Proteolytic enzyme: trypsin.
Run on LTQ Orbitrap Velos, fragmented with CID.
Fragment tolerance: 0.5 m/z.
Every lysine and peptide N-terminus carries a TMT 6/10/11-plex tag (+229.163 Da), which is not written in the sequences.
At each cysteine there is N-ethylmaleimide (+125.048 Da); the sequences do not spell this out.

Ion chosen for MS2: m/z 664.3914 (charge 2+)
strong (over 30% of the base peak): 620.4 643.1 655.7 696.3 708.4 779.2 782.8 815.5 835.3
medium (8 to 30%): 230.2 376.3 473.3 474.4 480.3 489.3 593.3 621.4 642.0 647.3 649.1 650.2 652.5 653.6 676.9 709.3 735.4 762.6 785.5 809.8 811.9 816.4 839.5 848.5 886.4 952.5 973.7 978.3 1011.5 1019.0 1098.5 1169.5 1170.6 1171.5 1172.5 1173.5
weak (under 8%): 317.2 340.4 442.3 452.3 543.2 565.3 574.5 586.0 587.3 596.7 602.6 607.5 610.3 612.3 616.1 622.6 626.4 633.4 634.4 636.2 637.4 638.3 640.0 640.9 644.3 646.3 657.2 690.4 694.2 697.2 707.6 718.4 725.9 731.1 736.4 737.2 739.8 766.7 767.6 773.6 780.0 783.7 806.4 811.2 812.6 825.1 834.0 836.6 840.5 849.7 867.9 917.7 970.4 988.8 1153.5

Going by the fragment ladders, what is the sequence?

Precursor record: m/z 664.3914 | charge 2+ | neutral mass 1326.768 Da.

y ions in order from the C-terminus, measured from water plus a proton (19.018):
y1 376.3: +357.3 = K(+229.16)
y2 489.3: +113.0 = L/I
y3 620.4: +131.1 = M
y4 735.4: +115.0 = D
y5 848.5: +113.1 = L/I
y6 1011.5: +163.0 = Y
The last y ion falls 316.3 short of MH+, which corresponds to S with the terminal +229.16

Series: b; read from: N-terminus; start: a proton (1.007):
b1 317.2: +316.2 = S with the terminal +229.16
b2 480.3: +163.1 = Y
b3 593.3: +113.0 = L/I
b4 708.4: +115.1 = D
b5 839.5: +131.1 = M
b6 952.5: +113.0 = L/I
From the final b ion to the whole peptide (MH+ minus water): 357.3 = K(+229.16)

The sequence assigned to this spectrum is SYLDMLK, and its computed mass is 1326.762 Da. The steps do not tell L from I, so the letters chosen there are not shown by the ladders.

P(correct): 0.99
Explained peaks: 317.2 -> b1, 376.3 -> y1, 452.3 -> a2, 480.3 -> b2, 489.3 -> y2, 593.3 -> b3, 620.4 -> y3, 621.4 -> y3 13C, 655.7 -> parent-H2O++, 690.4 -> b4-H2O, 708.4 -> b4, 709.3 -> b4 13C, 735.4 -> y4, 736.4 -> y4 13C, 839.5 -> b5, 840.5 -> b5 13C, 848.5 -> y5, 849.7 -> y5 13C, 952.5 -> b6, 1011.5 -> y6